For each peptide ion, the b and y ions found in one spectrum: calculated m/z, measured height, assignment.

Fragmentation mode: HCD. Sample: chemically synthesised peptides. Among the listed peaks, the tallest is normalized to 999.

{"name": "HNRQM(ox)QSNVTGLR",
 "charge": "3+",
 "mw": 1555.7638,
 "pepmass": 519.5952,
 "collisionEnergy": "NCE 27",
 "msms": [[175.119, 107, "y(1)"], [252.109, 71, "b(2)"], [268.638, 36, "b(4) 2+"], [342.156, 71, "b(5) 2+"], [345.224, 71, "y(3)"], [406.185, 143, "b(6) 2+"], [446.272, 285, "y(4)"], [449.701, 107, "b(7) 2+"], [506.723, 178, "b(8) 2+"], [545.341, 178, "y(5)"], [556.257, 143, "b(9) 2+"], [606.781, 36, "b(10) 2+"], [635.291, 71, "b(11) 2+"], [653.338, 214, "y(11) 2+"], [659.383, 214, "y(6)"], [691.833, 71, "b(12) 2+"], [710.360, 999, "y(12) 2+"], [746.416, 178, "y(7)"], [874.474, 36, "y(8)"]]}

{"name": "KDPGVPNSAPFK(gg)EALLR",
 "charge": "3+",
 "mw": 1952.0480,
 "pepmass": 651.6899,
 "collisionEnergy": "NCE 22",
 "msms": [[175.119, 50, "y(1)"], [244.129, 200, "b(2)"], [288.203, 40, "y(2)"], [341.182, 20, "b(3)"], [398.203, 100, "b(4)"], [401.287, 40, "y(3)"], [422.256, 30, "y(6) 2+"], [433.722, 110, "b(9) 2+"], [472.324, 50, "y(4)"], [497.272, 320, "b(5)"], [544.317, 999, "y(8) 2+"], [579.835, 40, "y(9) 2+"], [601.367, 110, "y(5)"], [623.351, 40, "y(10) 2+"], [676.852, 40, "b(12) 2+"], [708.367, 40, "b(7)"], [728.899, 460, "y(12) 2+"], [776.891, 20, "b(14) 2+"], [795.400, 90, "b(8)"], [833.433, 50, "b(15) 2+"], [843.505, 70, "y(6)"], [855.470, 769, "y(15) 2+"], [866.437, 390, "b(9)"], [889.975, 70, "b(16) 2+"], [912.984, 210, "y(16) 2+"], [990.573, 50, "y(7)"], [1087.626, 539, "y(8)"]]}

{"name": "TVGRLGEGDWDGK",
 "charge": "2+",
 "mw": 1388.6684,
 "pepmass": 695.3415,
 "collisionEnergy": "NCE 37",
 "msms": [[147.113, 210, "y(1)"], [201.123, 140, "b(2)"], [204.134, 799, "y(2)"], [319.161, 250, "y(3)"], [414.246, 120, "b(4)"], [505.241, 170, "y(4)"], [527.330, 30, "b(5)"], [584.352, 40, "b(6)"], [595.283, 40, "y(11) 2+"], [644.818, 10, "y(12) 2+"], [713.394, 140, "b(7)"], [863.353, 50, "y(8)"], [885.442, 999, "b(9)"], [976.437, 30, "y(9)"], [1071.522, 70, "b(10)"], [1186.549, 410, "b(11)"], [1189.560, 90, "y(11)"], [1243.570, 90, "b(12)"]]}

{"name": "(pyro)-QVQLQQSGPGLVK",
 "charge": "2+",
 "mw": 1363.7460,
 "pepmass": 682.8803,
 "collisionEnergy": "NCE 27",
 "msms": [[147.113, 130, "y(1)"], [211.108, 60, "b(2)"], [246.181, 180, "y(2)"], [339.166, 999, "b(3)"], [359.265, 20, "y(3)"], [416.287, 10, "y(4)"], [452.250, 270, "b(4)"], [457.259, 30, "y(9) 2+"], [513.340, 100, "y(5)"], [513.801, 50, "y(10) 2+"], [570.361, 220, "y(6)"], [577.830, 40, "y(11) 2+"], [580.309, 70, "b(5)"], [657.393, 360, "y(7)"], [708.367, 70, "b(6)"], [785.452, 400, "y(8)"], [795.400, 50, "b(7)"], [913.510, 300, "y(9)"], [1026.594, 130, "y(10)"]]}

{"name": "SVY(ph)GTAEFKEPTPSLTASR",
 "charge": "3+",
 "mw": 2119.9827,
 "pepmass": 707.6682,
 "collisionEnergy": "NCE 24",
 "msms": [[175.119, 10, "y(1)"], [187.108, 190, "b(2)"], [366.206, 300, "y(7) 2+"], [430.137, 100, "b(3)"], [434.236, 30, "y(4)"], [465.256, 130, "y(9) 2+"], [487.159, 20, "b(4)"], [529.777, 30, "y(10) 2+"], [547.320, 10, "y(5)"], [588.207, 10, "b(5)"], [593.825, 100, "y(11) 2+"], [596.750, 150, "b(10) 2+"], [634.352, 30, "y(6)"], [645.276, 30, "b(11) 2+"], [667.359, 200, "y(12) 2+"], [695.800, 120, "b(12) 2+"], [731.405, 370, "y(7)"], [731.880, 80, "y(13) 2+"], [767.399, 130, "y(14) 2+"], [788.286, 50, "b(7)"], [817.923, 80, "y(15) 2+"], [832.452, 10, "y(8)"], [846.434, 210, "y(16) 2+"], [929.505, 240, "y(9)"], [935.355, 40, "b(8)"], [967.948, 999, "y(17) 2+"], [1058.548, 70, "y(10)"], [1192.492, 80, "b(10)"], [1390.593, 50, "b(12)"]]}

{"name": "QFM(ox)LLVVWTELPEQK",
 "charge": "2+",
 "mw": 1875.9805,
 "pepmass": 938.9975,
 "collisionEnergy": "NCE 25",
 "msms": [[147.113, 20, "y(1)"], [275.171, 71, "y(2)"], [276.134, 131, "b(2)"], [404.214, 10, "y(3)"], [423.170, 161, "b(3)"], [501.267, 979, "y(4)"], [536.254, 192, "b(4)"], [614.351, 192, "y(5)"], [649.338, 353, "b(5)"], [743.393, 141, "y(6)"], [748.406, 424, "b(6)"], [801.434, 10, "y(13) 2+"], [844.441, 394, "y(7)"], [847.475, 252, "b(7)"], [874.968, 10, "y(14) 2+"], [1030.520, 878, "y(8)"], [1033.554, 101, "b(8)"], [1129.589, 999, "y(9)"], [1134.602, 40, "b(9)"], [1228.657, 787, "y(10)"], [1263.644, 61, "b(10)"], [1341.741, 222, "y(11)"], [1376.728, 101, "b(11)"], [1454.825, 111, "y(12)"], [1601.861, 40, "y(13)"]]}

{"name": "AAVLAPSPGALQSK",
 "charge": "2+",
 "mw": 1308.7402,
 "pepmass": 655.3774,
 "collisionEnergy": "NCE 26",
 "msms": [[143.081, 20, "b(2)"], [242.150, 190, "b(3)"], [355.234, 200, "b(4)"], [362.203, 10, "y(3)"], [426.271, 200, "b(5)"], [442.745, 100, "y(9) 2+"], [475.287, 10, "y(4)"], [478.264, 40, "y(10) 2+"], [700.399, 110, "y(7)"], [787.431, 30, "y(8)"], [884.484, 999, "y(9)"], [955.521, 220, "y(10)"], [1068.605, 80, "y(11)"]]}

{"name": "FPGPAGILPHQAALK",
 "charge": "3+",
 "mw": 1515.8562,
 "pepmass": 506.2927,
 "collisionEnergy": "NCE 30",
 "msms": [[147.113, 190, "y(1)"], [245.128, 190, "b(2)"], [260.197, 76, "y(2)"], [302.150, 89, "b(3)"], [331.234, 38, "y(3)"], [334.198, 89, "y(6) 2+"], [382.724, 531, "y(7) 2+"], [402.271, 76, "y(4)"], [439.266, 76, "y(8) 2+"], [494.274, 76, "b(10) 2+"], [524.319, 177, "y(10) 2+"], [527.261, 76, "b(6)"], [530.330, 152, "y(5)"], [558.303, 63, "b(11) 2+"], [559.838, 164, "y(11) 2+"], [593.822, 152, "b(12) 2+"], [608.364, 367, "y(12) 2+"], [629.341, 177, "b(13) 2+"], [636.875, 632, "y(13) 2+"], [640.345, 215, "b(7)"], [667.389, 190, "y(6)"], [685.401, 240, "y(14) 2+"], [753.429, 114, "b(8)"], [764.441, 999, "y(7)"], [877.525, 316, "y(8)"], [990.609, 51, "y(9)"], [1047.631, 114, "y(10)"], [1118.668, 76, "y(11)"]]}

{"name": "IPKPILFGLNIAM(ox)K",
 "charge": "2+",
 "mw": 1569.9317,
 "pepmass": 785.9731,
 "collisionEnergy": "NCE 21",
 "msms": [[147.113, 30, "y(1)"], [211.144, 90, "b(2)"], [294.148, 40, "y(2)"], [339.239, 390, "b(3)"], [365.185, 40, "y(3)"], [592.312, 30, "y(5)"], [639.403, 30, "b(12) 2+"], [662.460, 110, "b(6)"], [680.905, 999, "y(12) 2+"], [712.920, 90, "b(13) 2+"], [729.431, 410, "y(13) 2+"], [762.418, 90, "y(7)"], [809.528, 80, "b(7)"], [909.486, 90, "y(8)"], [1022.570, 30, "y(9)"], [1206.761, 30, "b(11)"], [1232.707, 490, "y(11)"], [1360.802, 40, "y(12)"]]}